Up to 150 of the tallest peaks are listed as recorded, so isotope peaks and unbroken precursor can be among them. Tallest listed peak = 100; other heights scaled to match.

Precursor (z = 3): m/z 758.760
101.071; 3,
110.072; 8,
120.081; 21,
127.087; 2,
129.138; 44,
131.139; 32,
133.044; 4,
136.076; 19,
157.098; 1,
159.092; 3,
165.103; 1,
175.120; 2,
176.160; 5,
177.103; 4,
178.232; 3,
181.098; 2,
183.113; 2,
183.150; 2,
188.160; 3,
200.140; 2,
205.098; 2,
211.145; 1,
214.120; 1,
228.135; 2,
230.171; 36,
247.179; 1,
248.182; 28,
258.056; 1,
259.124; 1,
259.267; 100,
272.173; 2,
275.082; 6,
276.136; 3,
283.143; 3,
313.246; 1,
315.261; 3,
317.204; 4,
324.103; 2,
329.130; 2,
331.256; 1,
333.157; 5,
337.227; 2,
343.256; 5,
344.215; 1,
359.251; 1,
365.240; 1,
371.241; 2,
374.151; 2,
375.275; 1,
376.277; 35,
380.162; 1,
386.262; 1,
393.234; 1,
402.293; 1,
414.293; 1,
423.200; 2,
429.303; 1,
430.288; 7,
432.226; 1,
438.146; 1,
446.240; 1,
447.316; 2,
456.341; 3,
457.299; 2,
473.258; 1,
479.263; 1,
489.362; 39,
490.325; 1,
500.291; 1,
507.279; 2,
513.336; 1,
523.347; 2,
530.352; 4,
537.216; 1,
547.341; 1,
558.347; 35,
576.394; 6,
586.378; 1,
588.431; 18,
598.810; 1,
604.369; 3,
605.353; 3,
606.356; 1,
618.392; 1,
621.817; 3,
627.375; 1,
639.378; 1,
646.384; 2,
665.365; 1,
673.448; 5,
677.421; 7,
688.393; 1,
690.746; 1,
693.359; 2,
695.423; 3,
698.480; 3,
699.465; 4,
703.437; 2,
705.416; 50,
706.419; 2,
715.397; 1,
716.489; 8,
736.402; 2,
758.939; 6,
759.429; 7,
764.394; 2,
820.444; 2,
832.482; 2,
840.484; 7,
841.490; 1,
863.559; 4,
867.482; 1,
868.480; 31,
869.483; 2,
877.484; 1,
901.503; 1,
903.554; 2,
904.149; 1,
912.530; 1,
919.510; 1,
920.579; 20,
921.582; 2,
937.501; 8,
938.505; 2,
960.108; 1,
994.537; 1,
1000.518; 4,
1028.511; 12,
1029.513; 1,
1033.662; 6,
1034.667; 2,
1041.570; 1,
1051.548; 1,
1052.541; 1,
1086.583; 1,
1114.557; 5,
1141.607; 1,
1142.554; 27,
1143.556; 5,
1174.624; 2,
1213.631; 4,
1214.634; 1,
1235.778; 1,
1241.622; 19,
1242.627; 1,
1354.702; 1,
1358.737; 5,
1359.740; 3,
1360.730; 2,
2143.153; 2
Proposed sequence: [TMT6plex]-SLQFYC[Carbamidomethyl]NVIGFQVLK[TMT6plex] (prob. 99%)
Mods: a TMT 6/10/11-plex tag on the N-terminus, carbamidomethylation on C6 and a TMT 6/10/11-plex tag on K15; Molecular formula: C101[13C]8H170N22[15N]2O26S; Monoisotopic mass: 2273.2648 Da; Bond coverage: 14 of 14; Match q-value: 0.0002; Neutral mass: 2273.258 Da
Peak identities: b4 (705.416); reporter ion (129.138); y2 (489.362); intact tag (230.171); y1 (376.277); b3 (558.347); reporter ion (131.139); b5 (868.480); b7 (1142.554); immonium F (120.081); y6 (920.579); b8 (1241.622); immonium Y (136.076); y3 (588.431); b6 (1028.511); y4 (716.489); a4 (677.421); a5 (840.484); b2 (430.288); y7 (1033.662); int. C[Carbamidomethyl]N (275.082); b7+i (1143.556); int. GFQ (333.157); a7 (1114.557); y5 (863.559); y4-NH3 (699.465); immonium C(cam) (133.044); int. GF-CO (177.103); b1 (317.204); a6 (1000.518); a8 (1213.631); a3 (530.352); int. QF (276.136); immonium Q (101.071); y4-H2O (698.480); y6+i (921.582); b4+i (706.419); int. GF (205.098); b5+i (869.483); int. QV (228.135); int. YC[Carbamidomethyl] (324.103); int. QV-CO (200.140); y6-NH3 (903.554); y7+i (1034.667); int. C[Carbamidomethyl]NV (374.151); b9 (1354.702); a2 (402.293); b8+i (1242.627); int. YC[Carbamidomethyl]N (438.146); b6+i (1029.513); int. NV (214.120); int. GFQV (432.226); a5+i (841.490); y1-NH3 (359.251); a8+i (1214.634); b4-NH3 (688.393); int. YC[Carbamidomethyl]NV (537.216); int. IGFQ (446.240)

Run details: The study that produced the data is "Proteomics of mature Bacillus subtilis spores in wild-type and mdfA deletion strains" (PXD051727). Origin (species): Bacillus subtilis PY79. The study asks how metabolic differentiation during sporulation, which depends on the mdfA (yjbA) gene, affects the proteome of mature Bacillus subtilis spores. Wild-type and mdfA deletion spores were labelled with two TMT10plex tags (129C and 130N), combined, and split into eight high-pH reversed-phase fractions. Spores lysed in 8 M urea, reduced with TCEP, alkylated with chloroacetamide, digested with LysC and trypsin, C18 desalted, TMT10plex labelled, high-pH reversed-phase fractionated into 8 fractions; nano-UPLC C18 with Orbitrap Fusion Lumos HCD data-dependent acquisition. Sample conditions: strain: PY79; material: mature spores; extract: high pH reversed-phase peptide fraction; fraction: 8. The protease here was trypsin.